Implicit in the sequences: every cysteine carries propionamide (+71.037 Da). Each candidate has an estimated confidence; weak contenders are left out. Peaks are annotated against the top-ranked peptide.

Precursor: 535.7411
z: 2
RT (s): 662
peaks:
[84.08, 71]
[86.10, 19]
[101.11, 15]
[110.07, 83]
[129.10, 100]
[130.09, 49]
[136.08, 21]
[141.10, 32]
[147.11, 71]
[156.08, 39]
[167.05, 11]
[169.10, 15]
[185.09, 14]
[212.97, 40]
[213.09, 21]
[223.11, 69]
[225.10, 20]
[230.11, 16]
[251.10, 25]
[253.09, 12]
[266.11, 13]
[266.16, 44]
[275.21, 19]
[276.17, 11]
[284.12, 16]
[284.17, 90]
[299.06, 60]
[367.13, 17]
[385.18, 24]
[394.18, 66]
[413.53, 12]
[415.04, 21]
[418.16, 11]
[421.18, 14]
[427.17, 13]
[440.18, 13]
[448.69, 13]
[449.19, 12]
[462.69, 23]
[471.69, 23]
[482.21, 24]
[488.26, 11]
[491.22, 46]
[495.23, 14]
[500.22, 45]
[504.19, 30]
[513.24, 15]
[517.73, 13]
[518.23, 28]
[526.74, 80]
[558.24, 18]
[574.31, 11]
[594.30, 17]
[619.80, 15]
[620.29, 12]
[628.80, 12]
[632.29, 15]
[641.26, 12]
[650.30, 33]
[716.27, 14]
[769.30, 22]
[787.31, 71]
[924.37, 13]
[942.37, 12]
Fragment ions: 129.10 (y1-H2O) | 284.17 (y2) | 110.07 (immonium H) | 526.74 (precursor-H2O++) | 147.11 (y1) | 84.08 (immonium K-NH3) | 787.31 (b7) | 394.18 (y6++) | 130.09 (y1-NH3) | 491.22 (y8-H2O++) | 500.22 (y8++) | 266.16 (y2-H2O) | 650.30 (y5) | 141.10 (a2) | 504.19 (internal-DHHN) | 385.18 (y6-H2O++) | 462.69 (b8++) | 769.30 (b7-H2O) | 213.09 (internal-PD) | 225.10 (internal-DH-CO) | 558.24 (b5) | 367.13 (internal-HND) | 284.12 (b3) | 169.10 (b2) | 632.29 (y5-H2O) | 513.24 (y4) | 101.11 (immonium K) | 185.09 (internal-PD-CO) | 495.23 (y4-H2O) | 716.27 (internal-PDHHND) | 421.18 (b4) | 924.37 (b8) | 266.11 (b3-H2O) | 253.09 (internal-DH)
What it could be:
- APDHHNDHK, near certain, 99%
Chemical formula: C44H63N17O15
Calculated mass: 1069.4690 Da
Precursor mass error: -1.2 ppm
Explained intensity: 67%
Bond coverage: 7 of 8
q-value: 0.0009
From protein: Cytoplasmic aconitate hydratase (ACO1, Q0VCU1)
Precursor neutral mass: 1069.468 Da

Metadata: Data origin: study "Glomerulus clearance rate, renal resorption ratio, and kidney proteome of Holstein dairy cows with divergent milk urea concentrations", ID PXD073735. Species: Bos taurus. Experimental condition: strain: German Holstein; material: kidney cortex and medulla; medium: total mixed ration, 15% crude protein. For digestion, trypsin was used. Acquisition instrument: Q Exactive HF.